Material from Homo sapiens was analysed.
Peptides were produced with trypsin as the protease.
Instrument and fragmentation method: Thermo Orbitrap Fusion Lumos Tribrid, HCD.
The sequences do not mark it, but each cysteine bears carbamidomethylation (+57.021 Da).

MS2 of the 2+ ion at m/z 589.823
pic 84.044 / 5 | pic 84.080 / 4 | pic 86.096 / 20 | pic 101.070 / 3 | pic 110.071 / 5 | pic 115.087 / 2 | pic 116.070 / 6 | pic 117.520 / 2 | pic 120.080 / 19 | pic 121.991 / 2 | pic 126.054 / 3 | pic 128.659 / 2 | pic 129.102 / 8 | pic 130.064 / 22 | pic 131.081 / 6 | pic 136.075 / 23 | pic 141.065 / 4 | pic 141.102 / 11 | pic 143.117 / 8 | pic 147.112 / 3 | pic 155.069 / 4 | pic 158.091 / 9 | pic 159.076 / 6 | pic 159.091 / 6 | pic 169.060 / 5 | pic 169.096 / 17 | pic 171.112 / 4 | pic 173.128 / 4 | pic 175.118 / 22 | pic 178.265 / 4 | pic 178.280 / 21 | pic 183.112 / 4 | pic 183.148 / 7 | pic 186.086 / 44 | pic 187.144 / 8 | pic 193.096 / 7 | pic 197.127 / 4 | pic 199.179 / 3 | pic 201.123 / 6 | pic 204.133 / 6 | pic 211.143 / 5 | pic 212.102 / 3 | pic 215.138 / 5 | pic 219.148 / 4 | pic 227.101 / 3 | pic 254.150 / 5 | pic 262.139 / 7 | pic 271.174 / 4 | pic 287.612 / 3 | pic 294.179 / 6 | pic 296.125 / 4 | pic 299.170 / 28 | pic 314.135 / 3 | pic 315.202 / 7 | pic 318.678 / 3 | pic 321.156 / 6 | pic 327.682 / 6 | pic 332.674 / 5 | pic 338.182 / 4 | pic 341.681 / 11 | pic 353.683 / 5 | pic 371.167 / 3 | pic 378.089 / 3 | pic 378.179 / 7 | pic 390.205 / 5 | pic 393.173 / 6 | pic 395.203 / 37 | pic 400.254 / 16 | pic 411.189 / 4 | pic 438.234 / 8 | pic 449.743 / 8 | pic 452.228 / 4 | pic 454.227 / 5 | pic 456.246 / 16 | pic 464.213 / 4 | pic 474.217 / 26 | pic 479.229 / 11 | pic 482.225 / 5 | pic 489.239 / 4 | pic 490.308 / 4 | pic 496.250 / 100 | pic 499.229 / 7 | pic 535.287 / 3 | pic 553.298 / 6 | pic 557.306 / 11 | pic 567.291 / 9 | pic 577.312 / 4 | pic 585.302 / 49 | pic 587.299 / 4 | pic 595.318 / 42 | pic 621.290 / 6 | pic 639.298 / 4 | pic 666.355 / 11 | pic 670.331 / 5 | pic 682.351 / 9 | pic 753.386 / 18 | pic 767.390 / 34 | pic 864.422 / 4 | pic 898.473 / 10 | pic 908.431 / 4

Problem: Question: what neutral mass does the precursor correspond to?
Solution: Take the m/z, subtract 1.00728, multiply what remains by 2, and you get 1177.631 Da.

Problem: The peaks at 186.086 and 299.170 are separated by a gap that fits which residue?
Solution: With a residue mass of 113.084, leucine or isoleucine (L/I) matches the gap of 113.084.

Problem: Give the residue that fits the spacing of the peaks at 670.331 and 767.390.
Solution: Measured gap 97.059 versus residue mass 97.053: a match to proline (P).

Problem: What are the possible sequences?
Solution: ANLIPPVPDDK
Confidence in the match: confident

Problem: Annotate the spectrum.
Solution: y(1) = 147.112, y(2) = 262.139, y(4) = 474.217, y(6) = 670.331, y(7) = 767.390, b(2) = 186.086, b(3) = 299.170, y(1)-H2O = 129.102, b(2)-NH3 = 169.060, a(2) = 158.091, a(3) = 271.174, imm K-NH3 = 84.080, imm L/I = 86.096

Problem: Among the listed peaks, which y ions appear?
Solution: y1, y2, y4, y6 and y7.